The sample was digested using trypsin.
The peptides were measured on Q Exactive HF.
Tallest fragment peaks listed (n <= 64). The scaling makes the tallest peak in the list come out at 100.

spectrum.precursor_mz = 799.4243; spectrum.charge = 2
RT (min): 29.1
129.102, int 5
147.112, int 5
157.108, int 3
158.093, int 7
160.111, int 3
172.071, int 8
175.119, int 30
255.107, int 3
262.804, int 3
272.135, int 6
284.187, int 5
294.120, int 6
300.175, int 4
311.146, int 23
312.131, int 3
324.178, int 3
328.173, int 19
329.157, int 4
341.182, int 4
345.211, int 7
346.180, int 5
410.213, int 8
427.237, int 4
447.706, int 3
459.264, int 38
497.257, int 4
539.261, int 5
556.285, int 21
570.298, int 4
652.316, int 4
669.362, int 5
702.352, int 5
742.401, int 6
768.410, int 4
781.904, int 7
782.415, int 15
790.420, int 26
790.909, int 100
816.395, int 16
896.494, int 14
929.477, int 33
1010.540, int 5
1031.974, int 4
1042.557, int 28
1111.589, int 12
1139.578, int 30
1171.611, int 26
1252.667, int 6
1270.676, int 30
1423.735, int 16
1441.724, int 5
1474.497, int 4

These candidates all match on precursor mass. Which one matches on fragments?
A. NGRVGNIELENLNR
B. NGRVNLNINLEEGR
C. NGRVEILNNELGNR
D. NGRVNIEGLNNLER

Pick C, NGRVEILNNELGNR.

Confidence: 0.99
Peak assignments:
| m/z | ion |
|---|---|
| 175.119 | y1 +R |
| 346.180 | y3 +GN |
| 459.264 | y4 +L |
| 702.352 | y6 +NE |
| 816.395 | y7 +N |
| 929.477 | y8 +L |
| 1042.557 | y9 +I |
| 1171.611 | y10 +E |
| 1270.676 | y11 +V |
| 742.401 | y13++ +GR |
| 172.071 | b2 +NG |
| 328.173 | b3 +R |
| 427.237 | b4 +V |
| 556.285 | b5 +E |
| 669.362 | b6 +I |
| 896.494 | b8 +LN |
| 1010.540 | b9 +N |
| 1139.578 | b10 +E |
| 570.298 | b10++ |
| 1252.667 | b11 +L |
| 1423.735 | b13 +GN |
| 157.108 | y1-H2O |
| 158.093 | y1-NH3 |
| 272.135 | y2-NH3 |
| 329.157 | y3-NH3 |
| 311.146 | b3-NH3 |
| 410.213 | b4-NH3 |
| 539.261 | b5-NH3 |
| 497.257 | b9-NH3++ |
| 300.175 | a3 |
| 1111.589 | a10 |
| 790.420 | precursor-H2O++ |
| 790.909 | precursor-NH3++ |